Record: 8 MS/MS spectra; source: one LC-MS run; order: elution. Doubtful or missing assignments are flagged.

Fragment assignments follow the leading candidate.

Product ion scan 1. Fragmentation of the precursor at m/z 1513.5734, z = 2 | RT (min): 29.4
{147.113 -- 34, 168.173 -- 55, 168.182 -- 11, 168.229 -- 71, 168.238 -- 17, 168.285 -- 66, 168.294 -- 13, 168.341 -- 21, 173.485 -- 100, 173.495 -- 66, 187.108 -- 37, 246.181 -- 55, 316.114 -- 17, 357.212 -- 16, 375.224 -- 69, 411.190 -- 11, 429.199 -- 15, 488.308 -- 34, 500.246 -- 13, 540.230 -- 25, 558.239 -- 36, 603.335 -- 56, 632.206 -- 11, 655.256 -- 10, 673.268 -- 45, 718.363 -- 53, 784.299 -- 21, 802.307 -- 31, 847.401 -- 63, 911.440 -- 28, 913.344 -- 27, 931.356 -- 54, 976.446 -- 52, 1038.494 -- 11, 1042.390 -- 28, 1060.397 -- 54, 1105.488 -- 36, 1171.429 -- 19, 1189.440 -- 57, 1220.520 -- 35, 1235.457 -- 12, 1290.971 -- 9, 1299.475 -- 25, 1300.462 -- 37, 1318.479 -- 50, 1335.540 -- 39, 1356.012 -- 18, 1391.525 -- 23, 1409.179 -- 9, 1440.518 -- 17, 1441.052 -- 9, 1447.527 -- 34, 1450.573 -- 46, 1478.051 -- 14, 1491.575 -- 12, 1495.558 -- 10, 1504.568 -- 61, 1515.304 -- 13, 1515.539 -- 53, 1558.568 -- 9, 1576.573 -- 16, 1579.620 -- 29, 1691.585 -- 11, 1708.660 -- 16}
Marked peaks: y1 = 147.113, y2 = 246.181, y3 = 375.224, y4 = 488.308, y5 = 603.335, y6 = 718.363, y7 = 847.401, y8 = 976.446, y9 = 1105.488, y10 = 1220.520, y11 = 1335.540, y12 = 1450.573, y13 = 1579.620, y14 = 1708.660, y21(2+) = 1299.475, y22(2+) = 1356.012, y23(2+) = 1391.525, b3 = 316.114, b4 = 429.199, b5 = 558.239, b6 = 673.268, b7 = 802.307, b8 = 931.356, b9 = 1060.397, b10 = 1189.440, b11 = 1318.479, b12 = 1447.527, b13 = 1576.573, b14 = 1691.585, y3-H2O = 357.212, y21-NH3(2+) = 1290.971, b4-H2O = 411.190, b5-H2O = 540.230, b6-H2O = 655.256, b7-H2O = 784.299, b8-H2O = 913.344, b9-H2O = 1042.390, b10-H2O = 1171.429, b11-H2O = 1300.462, b13-H2O = 1558.568, parent-H2O(2+) = 1504.568
Top hit: EN(deam)AIEDEEEEEEEDDDEEEDDLEVK
ID confidence: strong
Molecular formula: C119H176N26O66 | Precursor error: +3.6 ppm

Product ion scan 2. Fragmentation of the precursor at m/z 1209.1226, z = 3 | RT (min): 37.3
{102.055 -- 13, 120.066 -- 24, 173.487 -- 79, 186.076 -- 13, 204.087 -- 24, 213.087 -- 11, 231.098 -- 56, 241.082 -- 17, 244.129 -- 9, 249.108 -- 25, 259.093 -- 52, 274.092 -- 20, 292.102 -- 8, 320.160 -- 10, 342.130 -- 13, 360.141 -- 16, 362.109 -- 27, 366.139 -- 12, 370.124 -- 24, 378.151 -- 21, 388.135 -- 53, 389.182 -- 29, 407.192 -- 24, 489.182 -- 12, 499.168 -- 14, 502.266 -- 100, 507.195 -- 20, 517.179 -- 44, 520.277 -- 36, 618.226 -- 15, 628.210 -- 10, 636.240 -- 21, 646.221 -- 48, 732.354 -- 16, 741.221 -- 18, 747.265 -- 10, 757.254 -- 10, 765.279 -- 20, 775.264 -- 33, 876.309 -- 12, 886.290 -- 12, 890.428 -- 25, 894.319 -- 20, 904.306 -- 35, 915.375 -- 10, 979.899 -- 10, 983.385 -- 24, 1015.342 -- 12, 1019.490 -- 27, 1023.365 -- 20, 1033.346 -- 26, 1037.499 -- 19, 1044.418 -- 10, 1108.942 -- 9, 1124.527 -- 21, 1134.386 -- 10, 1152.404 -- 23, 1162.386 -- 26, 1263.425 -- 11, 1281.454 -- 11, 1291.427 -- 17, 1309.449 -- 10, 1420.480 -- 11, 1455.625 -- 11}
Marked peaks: y1 = 120.066, y2 = 249.108, y3 = 378.151, y4 = 507.195, y5 = 636.240, y6 = 765.279, y7 = 894.319, y8 = 1023.365, y9 = 1152.404, y10 = 1281.454, b2 = 320.160, b3 = 407.192, b4 = 520.277, b6 = 732.354, b8 = 890.428, b9 = 1037.499, b10 = 1124.527, b13 = 1455.625, y1-H2O = 102.055, y2-H2O = 231.098, y3-H2O = 360.141, y4-H2O = 489.182, y5-H2O = 618.226, y6-H2O = 747.265, y7-H2O = 876.309, y9-H2O = 1134.386, b3-H2O = 389.182, b4-H2O = 502.266, b9-H2O = 1019.490, PD internal = 213.087, EE-H2O internal = 241.082, EE internal = 259.093, EEE-H2O internal = 370.124, EEE internal = 388.135, EEEE internal = 517.179
Top hit: (cam)-VYSLPDGTFSSDEDEEEEEEEEEEEEEEET
ID confidence: moderate

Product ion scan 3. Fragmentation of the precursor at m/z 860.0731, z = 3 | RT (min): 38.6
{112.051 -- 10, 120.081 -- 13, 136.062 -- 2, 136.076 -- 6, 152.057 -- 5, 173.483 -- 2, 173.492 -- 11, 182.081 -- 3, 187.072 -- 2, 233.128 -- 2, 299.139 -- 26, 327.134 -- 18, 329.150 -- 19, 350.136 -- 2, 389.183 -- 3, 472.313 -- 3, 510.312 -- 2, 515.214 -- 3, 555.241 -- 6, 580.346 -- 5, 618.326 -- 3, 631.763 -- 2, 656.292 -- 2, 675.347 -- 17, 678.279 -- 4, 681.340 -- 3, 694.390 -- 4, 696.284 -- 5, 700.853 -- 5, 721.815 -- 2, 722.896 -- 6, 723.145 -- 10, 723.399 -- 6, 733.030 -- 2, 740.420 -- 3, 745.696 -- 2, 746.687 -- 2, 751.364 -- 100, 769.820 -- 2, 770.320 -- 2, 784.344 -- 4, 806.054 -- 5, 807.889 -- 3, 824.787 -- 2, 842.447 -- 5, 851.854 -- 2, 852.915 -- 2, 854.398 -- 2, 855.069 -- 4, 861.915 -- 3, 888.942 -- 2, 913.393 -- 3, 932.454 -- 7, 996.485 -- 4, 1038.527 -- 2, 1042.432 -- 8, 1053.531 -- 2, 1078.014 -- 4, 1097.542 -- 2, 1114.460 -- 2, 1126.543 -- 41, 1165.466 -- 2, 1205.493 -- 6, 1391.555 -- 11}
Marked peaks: y8 = 1038.527, y11(2+) = 700.853, y14(2+) = 888.942, y15(2+) = 932.454, y16(2+) = 996.485, y17(2+) = 1078.014, y18(2+) = 1126.543, y18(3+) = 751.364, b2 = 327.134, a2 = 299.139, parent-NH3(3+) = 854.398, PYQ internal = 389.183, immonium F = 120.081, immonium Y = 136.076
Top hit: YYPYQSFQTPQHPSFLFQD(cam)K
ID confidence: very weak
Other possibilities: YYPYQSFQTPQHPSFLFQDK(cam) (very weak)

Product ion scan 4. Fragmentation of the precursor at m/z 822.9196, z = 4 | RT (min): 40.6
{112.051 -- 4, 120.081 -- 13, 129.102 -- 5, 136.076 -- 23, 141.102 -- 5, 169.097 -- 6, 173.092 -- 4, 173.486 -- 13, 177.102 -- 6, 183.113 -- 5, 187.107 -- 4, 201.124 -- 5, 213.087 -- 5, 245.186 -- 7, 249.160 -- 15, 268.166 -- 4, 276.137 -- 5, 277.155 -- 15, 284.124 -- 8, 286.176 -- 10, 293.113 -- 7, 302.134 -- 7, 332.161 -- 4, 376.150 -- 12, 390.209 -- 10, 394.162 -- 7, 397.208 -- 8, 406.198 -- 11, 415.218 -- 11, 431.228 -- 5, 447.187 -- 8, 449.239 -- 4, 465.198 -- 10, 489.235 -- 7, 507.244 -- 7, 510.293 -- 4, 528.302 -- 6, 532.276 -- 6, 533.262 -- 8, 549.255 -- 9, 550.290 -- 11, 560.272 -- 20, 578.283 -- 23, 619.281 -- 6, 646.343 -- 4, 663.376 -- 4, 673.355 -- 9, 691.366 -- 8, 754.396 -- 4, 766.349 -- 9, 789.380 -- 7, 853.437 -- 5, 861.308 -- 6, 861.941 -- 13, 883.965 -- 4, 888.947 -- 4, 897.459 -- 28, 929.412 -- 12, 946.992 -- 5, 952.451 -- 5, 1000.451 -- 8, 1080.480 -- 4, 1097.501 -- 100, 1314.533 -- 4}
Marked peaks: y3 = 390.209, y5 = 619.281, y6 = 766.349, y7 = 929.412, y8 = 1000.451, y9 = 1097.501, y9(2+) = 549.255, b2 = 276.137, b7 = 789.380, b8 = 952.451, b13(2+) = 754.396, b15(2+) = 861.941, b16(2+) = 897.459, b17(2+) = 946.992, y9-NH3 = 1080.480, b16-NH3(2+) = 888.947, PA-CO internal = 141.102, PA internal = 169.097, TV-H2O internal = 183.113, TV internal = 201.124, YL-CO internal = 249.160, VPA internal = 268.166, YL internal = 277.155, PAY internal = 332.161, VPAY internal = 431.228, immonium F = 120.081, immonium Y = 136.076
Top hit: M(ox)KEIAEAYLGK(cam)TVTNAVVTVPAYFNDSQR
ID confidence: moderate

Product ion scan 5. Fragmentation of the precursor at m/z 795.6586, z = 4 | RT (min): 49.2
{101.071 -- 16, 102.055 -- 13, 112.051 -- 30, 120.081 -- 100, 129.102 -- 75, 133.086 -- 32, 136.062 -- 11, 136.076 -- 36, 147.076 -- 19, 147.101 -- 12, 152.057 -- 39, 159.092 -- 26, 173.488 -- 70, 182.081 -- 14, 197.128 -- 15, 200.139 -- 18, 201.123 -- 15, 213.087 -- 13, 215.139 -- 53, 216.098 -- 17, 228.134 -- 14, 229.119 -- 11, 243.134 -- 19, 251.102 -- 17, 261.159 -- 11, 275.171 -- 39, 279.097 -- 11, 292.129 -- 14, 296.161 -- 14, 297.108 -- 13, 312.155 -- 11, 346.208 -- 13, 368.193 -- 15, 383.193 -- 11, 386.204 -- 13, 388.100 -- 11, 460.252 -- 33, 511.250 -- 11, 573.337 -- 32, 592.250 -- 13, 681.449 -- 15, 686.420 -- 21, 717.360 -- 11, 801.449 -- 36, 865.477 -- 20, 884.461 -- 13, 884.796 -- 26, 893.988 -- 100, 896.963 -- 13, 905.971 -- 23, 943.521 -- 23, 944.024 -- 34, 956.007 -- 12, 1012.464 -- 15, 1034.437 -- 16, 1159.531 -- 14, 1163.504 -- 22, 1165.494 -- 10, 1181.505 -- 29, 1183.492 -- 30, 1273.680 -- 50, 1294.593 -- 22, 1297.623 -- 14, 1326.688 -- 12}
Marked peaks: y1 = 147.076, y2 = 275.171, y3 = 346.208, y4 = 460.252, y5 = 573.337, y6 = 686.420, y7 = 801.449, y11 = 1273.680, y16(2+) = 865.477, y17(2+) = 893.988, y18(2+) = 943.521, y25(3+) = 884.461, b2 = 243.134, b10 = 1034.437, b11 = 1181.505, b12 = 1294.593, b3-H2O = 296.161, b4-H2O = 383.193, b5-H2O = 511.250, b11-H2O = 1163.504, a1 = 102.055, a2 = 215.139, AK internal = 200.139, SL internal = 201.123, SQ internal = 216.098, IN internal = 228.134, DI internal = 229.119, FL internal = 261.159, immonium Q = 101.071, immonium F = 120.081, y25(3+) isotope = 884.796, y18(2+) isotope = 944.024
Top hit: ELASQPDVDGFLVGGASLKPEFVDIINAKQ and a sodium ion in place of a proton (+21.982 Da), position not fixed by the fragments
ID confidence: strong

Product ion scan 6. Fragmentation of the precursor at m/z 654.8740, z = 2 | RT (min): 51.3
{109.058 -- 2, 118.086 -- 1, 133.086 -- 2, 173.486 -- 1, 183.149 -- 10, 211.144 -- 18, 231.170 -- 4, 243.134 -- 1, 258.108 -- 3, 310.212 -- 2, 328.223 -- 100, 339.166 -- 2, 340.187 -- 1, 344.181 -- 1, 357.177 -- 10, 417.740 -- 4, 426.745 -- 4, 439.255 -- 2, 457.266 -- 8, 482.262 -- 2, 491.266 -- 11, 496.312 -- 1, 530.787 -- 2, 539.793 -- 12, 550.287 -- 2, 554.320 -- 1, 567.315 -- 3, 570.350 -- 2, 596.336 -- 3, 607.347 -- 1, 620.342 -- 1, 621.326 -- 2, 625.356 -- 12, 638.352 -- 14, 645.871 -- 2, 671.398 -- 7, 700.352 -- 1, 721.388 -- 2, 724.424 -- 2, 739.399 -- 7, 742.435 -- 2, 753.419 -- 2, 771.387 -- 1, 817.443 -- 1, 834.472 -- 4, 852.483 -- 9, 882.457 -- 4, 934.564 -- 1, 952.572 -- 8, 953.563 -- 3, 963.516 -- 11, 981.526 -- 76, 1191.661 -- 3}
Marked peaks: y1 = 118.086, y2 = 231.170, y3 = 328.223, y4 = 457.266, y5 = 570.350, y6 = 671.398, y7 = 742.435, y9 = 952.572, b2 = 258.108, b3 = 357.177, b5 = 567.315, b6 = 638.352, b7 = 739.399, b8 = 852.483, b9 = 981.526, b11 = 1191.661, y3-H2O = 310.212, y4-H2O = 439.255, y7-H2O = 724.424, y9-H2O = 934.564, b3-H2O = 339.166, b5-NH3 = 550.287, b6-H2O = 620.342, b6-NH3 = 621.326, b7-H2O = 721.388, b8-H2O = 834.472, b9-H2O = 963.516, parent-H2O(2+) = 645.871, PL-CO internal = 183.149, PL internal = 211.144, LE internal = 243.134, LEP internal = 340.187, TLE internal = 344.181, PLATL internal = 496.312, PLATLE internal = 625.356
Top hit: QEVPLATLEPLV
ID confidence: very strong
Molecular formula: C60H101N13O19 | Precursor error: -0.2 ppm

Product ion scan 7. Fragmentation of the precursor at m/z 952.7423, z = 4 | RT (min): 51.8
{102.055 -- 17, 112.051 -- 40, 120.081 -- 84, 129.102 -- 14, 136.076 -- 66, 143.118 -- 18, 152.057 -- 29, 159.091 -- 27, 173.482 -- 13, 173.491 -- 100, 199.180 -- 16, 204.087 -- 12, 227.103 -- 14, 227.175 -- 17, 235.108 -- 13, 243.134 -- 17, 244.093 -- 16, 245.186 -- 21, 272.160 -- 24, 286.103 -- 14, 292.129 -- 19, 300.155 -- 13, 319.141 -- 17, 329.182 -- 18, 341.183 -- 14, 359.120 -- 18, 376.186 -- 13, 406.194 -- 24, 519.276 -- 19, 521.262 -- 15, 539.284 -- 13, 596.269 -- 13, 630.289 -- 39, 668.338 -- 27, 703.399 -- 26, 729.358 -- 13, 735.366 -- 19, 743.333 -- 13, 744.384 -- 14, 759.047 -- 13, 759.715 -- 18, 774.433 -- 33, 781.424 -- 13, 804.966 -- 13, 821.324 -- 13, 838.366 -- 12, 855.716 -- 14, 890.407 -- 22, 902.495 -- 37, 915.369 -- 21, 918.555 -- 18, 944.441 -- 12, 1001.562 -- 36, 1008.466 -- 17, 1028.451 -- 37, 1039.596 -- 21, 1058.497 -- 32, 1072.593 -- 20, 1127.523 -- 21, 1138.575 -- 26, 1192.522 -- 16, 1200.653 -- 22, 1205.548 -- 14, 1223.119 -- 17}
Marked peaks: y4 = 406.194, y5 = 519.276, y7 = 703.399, y8 = 774.433, y9 = 902.495, y10 = 1001.562, y11 = 1072.593, y13 = 1200.653, b2 = 227.175, b19(3+) = 735.366, b20(3+) = 759.047, b22(2+) = 1223.119, y1-H2O = 129.102, a2 = 199.180, AYG internal = 292.129, EAV internal = 300.155, immonium E = 102.055, immonium F = 120.081, immonium Y = 136.076
Top hit: LLQDFFN(deam)GKELNKSINPDEAVAYGAAVQAAILSGDK
ID confidence: weak
Other possibilities: LLQDFFNGKELNKSIN(deam)PDEAVAYGAAVQAAILSGDK (very weak); LLQDFFNGKELN(deam)KSINPDEAVAYGAAVQAAILSGDK (very weak)

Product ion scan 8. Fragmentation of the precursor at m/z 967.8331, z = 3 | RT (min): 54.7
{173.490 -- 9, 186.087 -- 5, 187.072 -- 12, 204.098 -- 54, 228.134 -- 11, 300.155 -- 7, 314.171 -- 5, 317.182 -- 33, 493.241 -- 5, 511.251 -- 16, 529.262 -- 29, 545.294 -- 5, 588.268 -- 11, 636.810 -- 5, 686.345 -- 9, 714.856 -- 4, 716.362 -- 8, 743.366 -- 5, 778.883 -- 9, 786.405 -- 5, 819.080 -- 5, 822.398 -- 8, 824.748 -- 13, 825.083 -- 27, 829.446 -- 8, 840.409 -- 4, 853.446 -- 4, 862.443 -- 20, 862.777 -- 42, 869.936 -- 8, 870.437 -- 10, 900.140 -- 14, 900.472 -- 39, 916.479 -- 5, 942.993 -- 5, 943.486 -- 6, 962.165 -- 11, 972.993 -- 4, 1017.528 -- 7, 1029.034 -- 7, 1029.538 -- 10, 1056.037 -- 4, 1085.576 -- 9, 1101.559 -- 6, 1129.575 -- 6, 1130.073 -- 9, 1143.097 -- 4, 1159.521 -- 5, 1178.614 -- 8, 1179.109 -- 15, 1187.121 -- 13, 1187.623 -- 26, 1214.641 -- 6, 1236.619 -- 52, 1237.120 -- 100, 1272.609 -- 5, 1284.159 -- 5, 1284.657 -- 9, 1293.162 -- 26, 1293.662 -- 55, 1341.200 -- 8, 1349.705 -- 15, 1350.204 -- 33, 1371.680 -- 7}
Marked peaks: y2 = 204.098, y3 = 317.182, y5 = 545.294, y9 = 1017.528, y23(2+) = 1187.121, b3 = 314.171, b5 = 529.262, b8 = 840.409, b11 = 1159.521, b12 = 1272.609, b13 = 1371.680, b19(2+) = 942.993, b21(2+) = 1056.037, b22(2+) = 1129.575, b23(2+) = 1179.109, b24(2+) = 1236.619, b25(2+) = 1293.162, b26(2+) = 1349.705, y2-H2O = 186.087, y2-NH3 = 187.072, y3-NH3 = 300.155, y22-NH3(2+) = 1130.073, y23-NH3(2+) = 1178.614, b5-H2O = 511.251, b8-H2O = 822.398, b25-H2O(2+) = 1284.159, b25-NH3(2+) = 1284.657, b26-NH3(2+) = 1341.200, parent-NH3(3+) = 962.165, IN internal = 228.134, PEFVD internal = 588.268, y23(2+) isotope = 1187.623, b24(2+) isotope = 1237.120, b25(2+) isotope = 1293.662, b26(2+) isotope = 1350.204
Top hit: ELASQPDVDGFLVGGASLKPEFVDIINA
ID confidence: strong
Molecular formula: C131H205N31O43 | Precursor error: -1.1 ppm

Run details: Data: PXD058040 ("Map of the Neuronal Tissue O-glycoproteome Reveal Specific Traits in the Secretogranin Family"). Material from Homo sapiens was analysed. Experimental condition: strain: SH-SY5Y; material: conditioned culture medium (secretome); genotype: wild type; medium: serum-free RPMI. Proteins were digested with trypsin. Acquisition details: instrument Orbitrap Fusion, fragmentation HCD.